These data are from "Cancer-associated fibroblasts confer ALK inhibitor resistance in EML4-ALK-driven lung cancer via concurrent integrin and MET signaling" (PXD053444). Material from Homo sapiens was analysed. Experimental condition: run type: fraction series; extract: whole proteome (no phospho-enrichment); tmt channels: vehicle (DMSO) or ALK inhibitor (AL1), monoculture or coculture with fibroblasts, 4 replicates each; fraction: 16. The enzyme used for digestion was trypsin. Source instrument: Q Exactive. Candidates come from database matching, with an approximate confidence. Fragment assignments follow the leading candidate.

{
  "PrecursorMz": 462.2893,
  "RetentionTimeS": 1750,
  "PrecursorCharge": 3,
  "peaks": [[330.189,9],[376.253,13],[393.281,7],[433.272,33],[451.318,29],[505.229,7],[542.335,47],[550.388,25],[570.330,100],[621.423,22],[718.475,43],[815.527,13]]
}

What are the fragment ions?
{"451.318": "y1 +K[TMTpro]", "550.388": "y2 +V", "621.423": "y3 +A", "718.475": "y4 +P", "815.527": "y5 +P", "376.253": "b1 +[TMTpro]-A", "433.272": "b2 +G", "570.330": "b3 +H", "542.335": "a3"}

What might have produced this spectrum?
[TMTpro]-AGHPPAVK[TMTpro]
ID confidence: near certain, 99%

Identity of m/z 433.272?
m/z 433.272: b2, the first 2 residues (AG), charge 1+.

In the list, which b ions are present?
b1, b2 and b3.

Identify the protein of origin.
Death-associated protein 1 (DAP, P51397), residues 13 to 20.

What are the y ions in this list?
y1, y2, y3, y4 and y5.